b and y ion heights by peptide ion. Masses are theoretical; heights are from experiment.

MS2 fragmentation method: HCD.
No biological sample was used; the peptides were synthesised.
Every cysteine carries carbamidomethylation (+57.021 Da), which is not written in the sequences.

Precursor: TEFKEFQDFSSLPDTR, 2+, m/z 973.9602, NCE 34
175.119 / 6.00 y1
231.098 / 27.00 b2
276.167 / 100.00 y2
378.166 / 6.00 b3
488.246 / 20.00 y4
506.261 / 2.00 b4
601.330 / 5.00 y5
635.304 / 12.00 b5
688.362 / 5.00 y6
775.394 / 10.00 y7
782.372 / 3.00 b6
785.381 / 4.00 y13 2+
858.915 / 2.00 y14 2+
922.463 / 21.00 y8
1025.457 / 2.00 b8
1037.490 / 14.00 y9
1165.548 / 13.00 y10
1312.617 / 20.00 y11
1441.659 / 17.00 y12
1569.754 / 2.00 y13

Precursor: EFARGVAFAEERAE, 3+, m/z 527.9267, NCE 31
148.060 / 4.00 y1
277.118 / 1.00 b2
348.155 / 2.00 b3
352.664 / 6.00 y6 2+
366.195 / 4.00 b7 2+
375.199 / 12.00 y3
426.198 / 4.00 y7 2+
504.241 / 56.98 y4
617.812 / 2.00 y11 2+
633.284 / 96.00 y5
653.331 / 24.00 y12 2+
660.346 / 13.00 b6
682.341 / 4.00 b12 2+
704.321 / 100.00 y6
726.865 / 8.00 y13 2+
731.383 / 52.00 b7
851.389 / 24.00 y7
878.452 / 16.00 b8
922.427 / 10.00 y8
949.489 / 4.00 b9

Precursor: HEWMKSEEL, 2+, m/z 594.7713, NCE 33
132.102 / 15.00 y1
261.145 / 4.00 y2
267.109 / 100.00 b2
400.181 / 5.00 b6 2+
453.188 / 45.00 b3
464.703 / 14.00 b7 2+
529.224 / 18.01 b8 2+
584.229 / 46.00 b4
605.314 / 32.01 y5
712.324 / 14.00 b5
736.355 / 15.00 y6
799.356 / 5.00 b6
922.434 / 32.01 y7
928.398 / 8.00 b7
1051.476 / 18.99 y8
1057.441 / 7.00 b8

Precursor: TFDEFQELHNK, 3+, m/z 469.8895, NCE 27
147.113 / 5.00 y1
249.123 / 18.01 b2
256.153 / 3.00 y4 2+
261.156 / 18.99 y2
364.150 / 6.00 b3
384.704 / 3.00 y6 2+
398.215 / 18.99 y3
458.238 / 26.00 y7 2+
493.193 / 4.00 b4
511.299 / 13.00 y4
522.759 / 11.00 y8 2+
580.273 / 100.00 y9 2+
640.341 / 25.00 y5
653.807 / 32.01 y10 2+
768.400 / 18.01 y6
915.468 / 20.00 y7
1044.511 / 2.00 y8

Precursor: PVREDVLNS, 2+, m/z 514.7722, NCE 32
106.050 / 6.00 y1
197.128 / 2.00 b2
220.093 / 21.00 y2
299.153 / 46.00 b5 2+
348.687 / 14.00 b6 2+
353.230 / 3.00 b3
405.229 / 4.00 b7 2+
462.251 / 4.00 b8 2+
597.299 / 64.99 b5
696.367 / 100.00 b6
809.452 / 79.00 b7
832.416 / 3.00 y7
923.495 / 9.00 b8

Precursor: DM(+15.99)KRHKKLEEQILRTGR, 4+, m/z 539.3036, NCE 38
175.119 / 10.00 y1
232.140 / 2.00 y2
239.157 / 1.00 y6 3+
333.188 / 8.00 y3
342.666 / 2.00 b5 2+
358.232 / 1.00 y6 2+
406.713 / 6.00 b6 2+
422.262 / 16.00 y7 2+
448.265 / 7.00 y11 3+
470.761 / 6.00 b7 2+
486.783 / 22.00 y8 2+
490.963 / 8.00 y12 3+
527.303 / 3.00 b8 2+
536.650 / 5.00 y13 3+
547.266 / 2.00 b4
551.304 / 41.99 y9 2+
588.683 / 8.00 y14 3+
591.824 / 1.00 b9 2+
602.373 / 1.00 y5
607.846 / 100.00 y10 2+
631.382 / 21.00 y15 3+
656.346 / 3.00 b10 2+
671.894 / 47.00 y11 2+
684.325 / 3.00 b5
720.375 / 2.00 b11 2+
735.941 / 5.00 y12 2+
804.471 / 2.00 y13 2+
812.420 / 2.00 b6

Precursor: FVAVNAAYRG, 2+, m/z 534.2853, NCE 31
232.140 / 1.00 y2
247.144 / 42.99 b2
318.181 / 31.01 b3
395.204 / 5.00 y3
417.250 / 2.00 b4
466.241 / 12.00 y4
537.278 / 14.00 y5
651.321 / 54.00 y6
750.389 / 28.00 y7
821.426 / 100.00 y8
920.495 / 6.00 y9

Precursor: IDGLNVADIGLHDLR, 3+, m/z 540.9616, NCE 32
175.119 / 12.00 y1
229.118 / 52.00 b2
270.648 / 11.00 y4 2+
286.140 / 83.01 b3
288.203 / 100.00 y2
327.190 / 5.00 y5 2+
355.701 / 16.00 y6 2+
399.224 / 4.00 b4
403.230 / 20.00 y3
412.243 / 34.01 y7 2+
469.756 / 13.00 y8 2+
505.275 / 48.00 y9 2+
513.267 / 6.00 b5
540.289 / 37.99 y4
554.809 / 21.00 y10 2+
611.831 / 31.01 y11 2+
612.335 / 18.99 b6
653.373 / 13.00 y5
683.372 / 4.00 b7
696.883 / 18.99 y13 2+
710.394 / 83.98 y6
754.397 / 21.00 y14 2+
798.399 / 4.00 b8
823.478 / 39.99 y7
938.505 / 50.00 y8
1009.543 / 91.99 y9
1108.611 / 15.00 y10
1222.654 / 8.00 y11

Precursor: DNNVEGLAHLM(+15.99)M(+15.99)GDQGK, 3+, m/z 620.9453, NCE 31
147.113 / 11.00 y1
204.134 / 24.00 y2
230.077 / 100.00 b2
332.193 / 33.01 y3
344.120 / 50.98 b3
443.188 / 15.00 b4
447.220 / 3.00 y4
504.241 / 8.00 y5
524.731 / 25.00 y9 2+
560.250 / 24.00 y10 2+
616.792 / 11.00 y11 2+
645.302 / 77.98 y12 2+
651.277 / 9.00 y6
709.824 / 96.00 y13 2+
759.358 / 23.00 y14 2+
798.312 / 14.00 y7
816.379 / 20.00 y15 2+
911.396 / 18.01 y8
1048.455 / 12.00 y9

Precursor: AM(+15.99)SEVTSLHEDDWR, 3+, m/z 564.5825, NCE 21
219.080 / 18.01 b2
306.112 / 3.00 b3
361.198 / 18.01 y2
429.180 / 2.00 y6 2+
435.154 / 2.00 b4
529.239 / 3.00 y8 2+
579.762 / 9.00 y9 2+
629.297 / 11.00 y10 2+
666.275 / 9.00 b12 2+
693.818 / 10.00 y11 2+
720.295 / 2.00 y5
737.334 / 100.00 y12 2+
810.852 / 2.00 y13 2+
857.354 / 2.00 y6